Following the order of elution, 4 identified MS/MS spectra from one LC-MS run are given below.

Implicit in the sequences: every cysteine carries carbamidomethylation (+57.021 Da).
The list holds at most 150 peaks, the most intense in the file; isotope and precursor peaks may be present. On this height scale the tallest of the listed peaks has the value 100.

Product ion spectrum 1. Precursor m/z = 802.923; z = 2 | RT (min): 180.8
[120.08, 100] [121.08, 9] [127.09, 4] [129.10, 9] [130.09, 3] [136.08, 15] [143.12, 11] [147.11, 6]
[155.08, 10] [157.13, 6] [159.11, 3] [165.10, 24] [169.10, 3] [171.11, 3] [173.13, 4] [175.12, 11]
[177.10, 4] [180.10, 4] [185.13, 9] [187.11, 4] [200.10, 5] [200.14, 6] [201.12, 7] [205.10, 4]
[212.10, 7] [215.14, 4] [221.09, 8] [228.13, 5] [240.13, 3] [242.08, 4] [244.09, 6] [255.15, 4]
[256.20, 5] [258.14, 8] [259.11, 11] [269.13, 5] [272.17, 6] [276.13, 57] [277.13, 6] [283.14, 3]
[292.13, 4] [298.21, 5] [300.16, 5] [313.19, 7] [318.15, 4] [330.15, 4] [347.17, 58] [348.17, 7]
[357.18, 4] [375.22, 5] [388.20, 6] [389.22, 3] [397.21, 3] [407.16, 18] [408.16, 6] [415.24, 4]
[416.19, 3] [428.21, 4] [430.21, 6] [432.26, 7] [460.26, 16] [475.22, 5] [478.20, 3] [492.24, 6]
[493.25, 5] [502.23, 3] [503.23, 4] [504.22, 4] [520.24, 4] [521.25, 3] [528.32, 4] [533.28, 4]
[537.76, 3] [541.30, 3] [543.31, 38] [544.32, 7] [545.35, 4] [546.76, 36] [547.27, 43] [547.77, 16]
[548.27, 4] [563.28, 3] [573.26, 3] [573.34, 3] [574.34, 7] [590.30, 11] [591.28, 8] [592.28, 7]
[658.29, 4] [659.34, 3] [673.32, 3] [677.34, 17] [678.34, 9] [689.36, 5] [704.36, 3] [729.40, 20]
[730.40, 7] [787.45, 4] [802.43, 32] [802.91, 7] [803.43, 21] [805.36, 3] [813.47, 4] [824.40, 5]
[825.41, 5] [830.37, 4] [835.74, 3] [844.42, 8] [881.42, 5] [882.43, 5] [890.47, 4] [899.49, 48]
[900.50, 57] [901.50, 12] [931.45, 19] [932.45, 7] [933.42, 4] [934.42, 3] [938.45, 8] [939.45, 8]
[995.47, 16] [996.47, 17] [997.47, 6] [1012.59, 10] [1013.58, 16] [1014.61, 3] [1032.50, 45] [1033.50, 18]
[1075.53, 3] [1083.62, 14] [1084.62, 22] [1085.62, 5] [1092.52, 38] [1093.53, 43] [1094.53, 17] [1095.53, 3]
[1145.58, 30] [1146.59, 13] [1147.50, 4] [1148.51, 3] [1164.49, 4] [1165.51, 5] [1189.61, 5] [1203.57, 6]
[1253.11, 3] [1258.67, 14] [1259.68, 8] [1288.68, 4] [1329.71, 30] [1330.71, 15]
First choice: FQALLTSDWPAVEK
How sure: high, 99%
Peak identities: 147.11 -> y1; 375.22 -> y3; 543.31 -> y5; 729.40 -> y6; 844.42 -> y7; 931.45 -> y8; 1032.50 -> y9; 1145.58 -> y10; 1258.67 -> y11; 276.13 -> b2; 347.17 -> b3; 460.26 -> b4; 573.34 -> b5; 129.10 -> y1-H2O; 130.09 -> y1-NH3; 258.14 -> y2-H2O; 259.11 -> b2-NH3; 330.15 -> b3-NH3; 432.26 -> a4; 545.35 -> a5; 802.91 -> prec²⁺; 298.21 -> int. ALL; 300.16 -> int. AVE; 313.19 -> int. QAL; 397.21 -> int. PAVE; 120.08 -> imm(F); 121.08 -> imm(F) M+1; 277.13 -> b2 M+1; 348.17 -> b3 M+1; 730.40 -> y6 M+1; 932.45 -> y8 M+1; 1033.50 -> y9 M+1; 1146.59 -> y10 M+1; 1259.68 -> y11 M+1
Further peaks fit a co-eluting peptide: FGGPAGGGGFQSSGFPGGGFSGGGFPR, 3+, precursor 801.70. Ions: 175.12 -> y1; 205.10 -> b2; 272.17 -> y2; 430.21 -> b5; 533.28 -> y5; 590.30 -> y6; 677.34 -> y7; 805.36 -> b10; 824.40 -> y8; 881.42 -> y9; 933.42 -> b11; 938.45 -> y10; 995.47 -> y11; 1092.52 -> y12

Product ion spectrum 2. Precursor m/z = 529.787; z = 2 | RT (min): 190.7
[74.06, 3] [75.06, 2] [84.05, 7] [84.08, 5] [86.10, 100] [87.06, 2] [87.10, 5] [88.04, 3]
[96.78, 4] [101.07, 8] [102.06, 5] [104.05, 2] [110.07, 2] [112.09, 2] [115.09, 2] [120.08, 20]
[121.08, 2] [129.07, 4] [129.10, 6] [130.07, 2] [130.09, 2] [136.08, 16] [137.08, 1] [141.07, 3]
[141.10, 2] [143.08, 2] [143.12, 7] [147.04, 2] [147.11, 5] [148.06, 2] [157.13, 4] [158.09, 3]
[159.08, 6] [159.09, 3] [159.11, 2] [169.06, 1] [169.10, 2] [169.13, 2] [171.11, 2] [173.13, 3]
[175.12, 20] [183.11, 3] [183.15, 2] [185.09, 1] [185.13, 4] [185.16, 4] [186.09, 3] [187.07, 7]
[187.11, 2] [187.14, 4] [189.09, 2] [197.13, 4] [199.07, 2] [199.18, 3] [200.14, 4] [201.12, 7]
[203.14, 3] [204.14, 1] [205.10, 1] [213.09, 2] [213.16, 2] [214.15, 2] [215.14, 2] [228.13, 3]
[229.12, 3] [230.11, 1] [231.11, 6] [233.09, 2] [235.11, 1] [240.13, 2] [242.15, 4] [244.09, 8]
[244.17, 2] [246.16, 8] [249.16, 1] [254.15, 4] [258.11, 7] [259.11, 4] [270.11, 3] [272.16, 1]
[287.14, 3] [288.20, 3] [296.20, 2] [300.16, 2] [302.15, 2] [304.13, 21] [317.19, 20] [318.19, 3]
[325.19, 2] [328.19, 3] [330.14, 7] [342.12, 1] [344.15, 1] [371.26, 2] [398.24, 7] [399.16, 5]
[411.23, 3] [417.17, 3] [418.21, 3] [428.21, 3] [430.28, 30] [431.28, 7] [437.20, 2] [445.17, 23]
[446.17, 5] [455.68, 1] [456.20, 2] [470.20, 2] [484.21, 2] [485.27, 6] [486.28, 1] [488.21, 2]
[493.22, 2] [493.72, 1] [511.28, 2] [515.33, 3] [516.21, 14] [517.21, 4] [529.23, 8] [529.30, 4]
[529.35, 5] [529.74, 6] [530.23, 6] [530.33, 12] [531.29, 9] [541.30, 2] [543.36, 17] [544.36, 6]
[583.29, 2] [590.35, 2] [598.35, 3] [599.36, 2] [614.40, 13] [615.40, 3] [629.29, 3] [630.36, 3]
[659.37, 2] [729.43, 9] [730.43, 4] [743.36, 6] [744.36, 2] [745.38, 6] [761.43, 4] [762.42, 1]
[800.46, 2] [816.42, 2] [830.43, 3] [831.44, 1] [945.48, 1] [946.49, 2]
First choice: [-17.0265]-QFADALLAAR
How sure: high, 99%
Peak identities: 175.12 -> y1; 246.16 -> y2; 317.19 -> y3; 430.28 -> y4; 543.36 -> y5; 614.40 -> y6; 729.43 -> y7; 800.46 -> y8; 259.11 -> b2; 330.14 -> b3; 445.17 -> b4; 516.21 -> b5; 629.29 -> b6; 158.09 -> y1-NH3; 84.05 -> a1; 231.11 -> a2; 302.15 -> a3; 417.17 -> a4; 488.21 -> a5; 115.09 -> int. AA-CO; 143.08 -> int. AA; 157.13 -> int. AL-CO; 159.08 -> int. AD-CO; 185.13 -> int. AL; 187.07 -> int. AD; 258.11 -> int. ADA; 86.10 -> imm(L/I); 88.04 -> imm(D); 101.07 -> imm(Q); 112.09 -> imm(R-NH3); 120.08 -> imm(F); 87.10 -> imm(L/I) M+1; 121.08 -> imm(F) M+1; 318.19 -> y3 M+1; 431.28 -> y4 M+1; 446.17 -> b4 M+1; 517.21 -> b5 M+1; 544.36 -> y5 M+1; 615.40 -> y6 M+1; 730.43 -> y7 M+1

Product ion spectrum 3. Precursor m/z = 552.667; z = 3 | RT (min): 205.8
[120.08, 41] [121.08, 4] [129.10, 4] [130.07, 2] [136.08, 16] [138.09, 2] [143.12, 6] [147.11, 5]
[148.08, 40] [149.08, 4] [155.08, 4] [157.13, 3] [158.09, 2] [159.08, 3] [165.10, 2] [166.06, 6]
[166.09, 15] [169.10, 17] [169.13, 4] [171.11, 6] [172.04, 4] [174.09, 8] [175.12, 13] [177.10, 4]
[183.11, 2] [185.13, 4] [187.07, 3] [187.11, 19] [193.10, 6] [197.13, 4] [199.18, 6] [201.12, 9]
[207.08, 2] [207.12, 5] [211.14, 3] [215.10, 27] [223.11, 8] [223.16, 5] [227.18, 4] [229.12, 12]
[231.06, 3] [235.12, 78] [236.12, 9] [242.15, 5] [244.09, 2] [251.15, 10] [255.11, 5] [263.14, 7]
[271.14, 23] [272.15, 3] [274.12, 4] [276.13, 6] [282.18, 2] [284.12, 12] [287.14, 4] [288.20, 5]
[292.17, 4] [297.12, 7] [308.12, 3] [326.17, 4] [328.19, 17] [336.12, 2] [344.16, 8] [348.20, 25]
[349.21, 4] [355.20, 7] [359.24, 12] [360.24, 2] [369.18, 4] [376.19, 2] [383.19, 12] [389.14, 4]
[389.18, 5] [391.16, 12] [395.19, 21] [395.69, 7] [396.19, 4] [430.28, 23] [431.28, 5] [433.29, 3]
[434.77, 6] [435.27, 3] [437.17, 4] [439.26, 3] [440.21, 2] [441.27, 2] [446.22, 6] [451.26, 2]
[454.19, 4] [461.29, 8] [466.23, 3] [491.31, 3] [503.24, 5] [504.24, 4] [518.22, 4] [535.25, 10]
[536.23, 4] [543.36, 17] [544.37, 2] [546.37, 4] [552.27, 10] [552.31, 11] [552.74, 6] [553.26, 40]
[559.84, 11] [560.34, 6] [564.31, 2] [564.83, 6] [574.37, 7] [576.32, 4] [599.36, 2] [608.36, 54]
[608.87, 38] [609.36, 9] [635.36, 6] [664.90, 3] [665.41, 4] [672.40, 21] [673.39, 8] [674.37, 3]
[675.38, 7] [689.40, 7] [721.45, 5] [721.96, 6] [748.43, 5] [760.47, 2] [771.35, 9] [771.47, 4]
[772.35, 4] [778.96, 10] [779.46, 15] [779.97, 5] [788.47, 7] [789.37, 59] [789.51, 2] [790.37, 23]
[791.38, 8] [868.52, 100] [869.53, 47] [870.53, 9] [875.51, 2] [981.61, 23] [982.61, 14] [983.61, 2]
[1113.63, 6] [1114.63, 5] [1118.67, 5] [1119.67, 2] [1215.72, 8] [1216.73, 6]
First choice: VDLLPHLPVELAAIR
How sure: high, 99%
Peak identities: 175.12 -> y1; 288.20 -> y2; 359.24 -> y3; 430.28 -> y4; 543.36 -> y5; 672.40 -> y6; 771.47 -> y7; 868.52 -> y8; 434.77 -> y8²⁺; 981.61 -> y9; 491.31 -> y9²⁺; 1118.67 -> y10; 559.84 -> y10²⁺; 1215.72 -> y11; 608.36 -> y11²⁺; 664.90 -> y12²⁺; 721.45 -> y13²⁺; 778.96 -> y14²⁺; 215.10 -> b2; 328.19 -> b3; 441.27 -> b4; 675.38 -> b6; 788.47 -> b7; 1113.63 -> b10; 158.09 -> y1-NH3; 599.36 -> y11-H2O²⁺; 187.11 -> a2; 760.47 -> a7; 326.17 -> int. PVE; 348.20 -> int. LPH; 439.26 -> int. DLLP; 461.29 -> int. LLPH; 349.21 -> int. LPH M+1; 360.24 -> y3 M+1; 431.28 -> y4 M+1; 435.27 -> y8²⁺ M+1; 544.37 -> y5 M+1; 560.34 -> y10²⁺ M+1; 608.87 -> y11²⁺ M+1; 609.36 -> y11²⁺ M+2; 665.41 -> y12²⁺ M+1; 721.96 -> y13²⁺ M+1; 779.46 -> y14²⁺ M+1; 779.97 -> y14²⁺ M+2; 869.53 -> y8 M+1; 870.53 -> y8 M+2; 982.61 -> y9 M+1; 983.61 -> y9 M+2; 1114.63 -> b10 M+1; 1119.67 -> y10 M+1; 1216.73 -> y11 M+1

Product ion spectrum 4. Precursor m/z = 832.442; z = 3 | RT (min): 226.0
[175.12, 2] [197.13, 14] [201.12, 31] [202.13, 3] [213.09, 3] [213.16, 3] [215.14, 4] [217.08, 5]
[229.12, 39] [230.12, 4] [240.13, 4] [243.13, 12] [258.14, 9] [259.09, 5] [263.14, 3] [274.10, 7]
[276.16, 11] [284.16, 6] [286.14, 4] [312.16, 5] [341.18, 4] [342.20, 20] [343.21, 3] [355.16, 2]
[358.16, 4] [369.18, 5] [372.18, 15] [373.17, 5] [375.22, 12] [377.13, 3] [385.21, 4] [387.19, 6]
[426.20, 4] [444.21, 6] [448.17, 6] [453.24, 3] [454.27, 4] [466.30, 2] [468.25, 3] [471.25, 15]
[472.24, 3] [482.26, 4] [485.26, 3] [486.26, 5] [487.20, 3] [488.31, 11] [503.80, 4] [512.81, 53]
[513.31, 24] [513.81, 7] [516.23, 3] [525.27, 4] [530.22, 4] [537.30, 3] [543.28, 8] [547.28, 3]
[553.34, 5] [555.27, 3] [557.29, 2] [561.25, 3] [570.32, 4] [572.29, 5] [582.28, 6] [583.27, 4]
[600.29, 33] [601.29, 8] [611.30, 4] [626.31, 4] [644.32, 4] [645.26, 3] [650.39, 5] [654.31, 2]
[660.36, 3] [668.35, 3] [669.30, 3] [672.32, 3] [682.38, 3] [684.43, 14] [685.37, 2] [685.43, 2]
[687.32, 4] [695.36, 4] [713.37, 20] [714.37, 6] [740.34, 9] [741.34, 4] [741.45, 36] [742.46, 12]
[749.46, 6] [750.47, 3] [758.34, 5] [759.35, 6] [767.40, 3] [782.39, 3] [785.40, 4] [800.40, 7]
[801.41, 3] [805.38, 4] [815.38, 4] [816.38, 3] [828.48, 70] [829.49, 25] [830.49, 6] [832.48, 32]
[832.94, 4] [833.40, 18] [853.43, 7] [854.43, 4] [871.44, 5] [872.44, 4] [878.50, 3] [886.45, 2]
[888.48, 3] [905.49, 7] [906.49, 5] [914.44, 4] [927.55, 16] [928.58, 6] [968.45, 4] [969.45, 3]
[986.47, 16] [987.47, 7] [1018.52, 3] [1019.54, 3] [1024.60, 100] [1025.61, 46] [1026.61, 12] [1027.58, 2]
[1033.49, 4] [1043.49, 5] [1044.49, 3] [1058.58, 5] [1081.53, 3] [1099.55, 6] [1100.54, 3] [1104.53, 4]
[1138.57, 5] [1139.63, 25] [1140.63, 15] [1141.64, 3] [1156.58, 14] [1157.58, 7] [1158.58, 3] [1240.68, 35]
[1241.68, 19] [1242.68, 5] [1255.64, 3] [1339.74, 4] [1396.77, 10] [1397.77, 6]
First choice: DLLEEISADLGVTDPVSGPVLVEK
How sure: high, 99%
Peak identities: 276.16 -> y2; 375.22 -> y3; 488.31 -> y4; 684.43 -> y6; 741.45 -> y7; 828.48 -> y8; 927.55 -> y9; 1024.60 -> y10; 512.81 -> y10²⁺; 1139.63 -> y11; 570.32 -> y11²⁺; 1240.68 -> y12; 1339.74 -> y13; 1396.77 -> y14; 229.12 -> b2; 342.20 -> b3; 471.25 -> b4; 600.29 -> b5; 713.37 -> b6; 800.40 -> b7; 871.44 -> b8; 986.47 -> b9; 1099.55 -> b10; 1156.58 -> b11; 1255.64 -> b12; 258.14 -> y2-H2O; 503.80 -> y10-H2O²⁺; 453.24 -> b4-H2O; 582.28 -> b5-H2O; 695.36 -> b6-H2O; 782.39 -> b7-H2O; 853.43 -> b8-H2O; 968.45 -> b9-H2O; 1138.57 -> b11-H2O; 201.12 -> a2; 572.29 -> a5; 685.37 -> a6; 197.13 -> int. PV; 213.09 -> int. DP; 213.16 -> int. VL; 215.14 -> int. LE-CO; 217.08 -> int. TD; 243.13 -> int. LE; 259.09 -> int. EE; 274.10 -> int. SAD; 284.16 -> int. PVS; 286.14 -> int. DLG; 312.16 -> int. DPV; 341.18 -> int. PVSG; 372.18 -> int. LEE; 373.17 -> int. GVTD; 385.21 -> int. DLGV; 387.19 -> int. ISAD; 485.26 -> int. LLEE; 537.30 -> int. PVSGPV; 202.13 -> a2 M+1; 230.12 -> b2 M+1; 343.21 -> b3 M+1; 472.24 -> b4 M+1; 513.31 -> y10²⁺ M+1; 513.81 -> y10²⁺ M+2; 601.29 -> b5 M+1; 714.37 -> b6 M+1; 742.46 -> y7 M+1; 801.41 -> b7 M+1; 829.49 -> y8 M+1; 830.49 -> y8 M+2; 854.43 -> b8-H2O M+1; 872.44 -> b8 M+1; 969.45 -> b9-H2O M+1; 987.47 -> b9 M+1; 1025.61 -> y10 M+1; 1026.61 -> y10 M+2; 1140.63 -> y11 M+1; 1141.64 -> y11 M+2; 1157.58 -> b11 M+1; 1158.58 -> b11 M+2; 1241.68 -> y12 M+1; 1242.68 -> y12 M+2; 1397.77 -> y14 M+1

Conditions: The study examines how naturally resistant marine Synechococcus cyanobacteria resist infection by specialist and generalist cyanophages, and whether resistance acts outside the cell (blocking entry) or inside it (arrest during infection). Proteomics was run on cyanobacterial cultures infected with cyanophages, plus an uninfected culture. The sample: organism: Synechococcus; treatment: cyanophage infection. For digestion, trypsin was used. Peptides were fragmented with HCD and the spectra were recorded on Q Exactive.